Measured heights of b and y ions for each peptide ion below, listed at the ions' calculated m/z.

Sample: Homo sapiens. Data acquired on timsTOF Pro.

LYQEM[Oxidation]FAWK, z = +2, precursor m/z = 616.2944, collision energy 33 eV
277.155 [173] b2, 333.192 [228] y2, 404.229 [291] y3, 405.213 [440] b3, 551.298 [205] y4,
698.333 [724] y5, 827.376 [818] y6, 828.360 [999] b6, 955.434 [739] y7, 1118.498 [322] y8

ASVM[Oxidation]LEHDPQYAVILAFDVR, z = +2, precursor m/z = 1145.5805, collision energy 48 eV
274.187 [914] y2, 389.214 [914] y3, 518.264 [743] b5, 536.283 [634] y4, 607.320 [536] y5,
647.307 [999] b6, 720.404 [439] y6, 784.366 [889] b7, 833.488 [366] y7, 899.393 [317] b8,
932.556 [840] y8, 996.445 [402] b9, 1358.604 [122] b12, 1391.768 [292] y12

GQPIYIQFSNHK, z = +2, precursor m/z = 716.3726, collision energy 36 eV
283.140 [110] b3, 284.172 [142] y2, 396.224 [89] b4, 398.215 [247] y3, 485.247 [423] y4,
559.287 [231] b5, 632.315 [731] y5, 672.372 [226] b6, 760.374 [782] y6, 800.430 [14] b7,
873.458 [670] y7, 947.499 [49] b8, 1034.531 [39] b9, 1036.521 [999] y8, 1149.605 [159] y9,
1246.658 [329] y10, 1285.632 [54] b11

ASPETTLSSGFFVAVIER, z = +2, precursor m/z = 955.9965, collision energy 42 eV
385.172 [408] b4, 417.246 [336] y3, 486.219 [785] b5, 516.314 [999] y4, 587.267 [398] b6,
587.351 [520] y5, 686.420 [428] y6, 700.351 [326] b7, 787.383 [479] b8, 833.488 [581] y7,
874.415 [245] b9, 931.437 [102] b10, 980.556 [540] y8, 1037.578 [306] y9, 1124.610 [102] y10,
1211.642 [673] y11, 1324.726 [449] y12, 1526.821 [316] y14

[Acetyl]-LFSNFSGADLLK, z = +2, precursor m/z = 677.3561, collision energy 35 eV
260.197 [531] y2, 303.170 [684] b2, 373.281 [765] y3, 390.202 [441] b3, 488.308 [576] y4,
504.245 [765] b4, 559.345 [306] y5, 616.366 [477] y6, 651.314 [270] b5, 703.398 [999] y7,
850.467 [648] y8, 964.510 [369] y9, 1051.542 [351] y10, 1198.610 [936] y11

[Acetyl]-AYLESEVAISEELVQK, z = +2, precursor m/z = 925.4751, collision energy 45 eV
277.118 [999] b2, 374.240 [361] y3, 390.202 [569] b3, 487.324 [369] y4, 519.245 [999] b4,
606.277 [200] b5, 616.366 [300] y5, 735.320 [184] b6, 745.409 [184] y6, 832.441 [615] y7,
834.388 [85] b7, 905.425 [915] b8, 945.525 [607] y8, 1016.562 [546] y9, 1018.509 [653] b9,
1105.541 [361] b10, 1115.631 [200] y10, 1244.673 [615] y11, 1331.705 [377] y12, 1460.748 [238] y13

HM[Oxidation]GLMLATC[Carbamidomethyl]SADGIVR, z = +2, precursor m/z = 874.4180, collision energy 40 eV
285.102 [932] b2, 342.123 [573] b3, 444.293 [730] y4, 455.207 [763] b4, 586.248 [707] b5,
630.357 [517] y6, 699.332 [550] b6, 717.389 [618] y7, 770.369 [707] b7, 877.420 [404] y8,
978.467 [561] y9, 1049.504 [999] y10, 1293.629 [247] y12

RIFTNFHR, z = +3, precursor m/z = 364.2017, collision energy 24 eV
270.192 [445] b2, 312.178 [936] y2, 411.206 [153] y6²⁺, 417.261 [585] b3, 459.246 [815] y3,
518.309 [999] b4, 573.289 [337] y4, 632.352 [305] b5, 674.337 [312] y5, 779.420 [216] b6,
821.405 [305] y6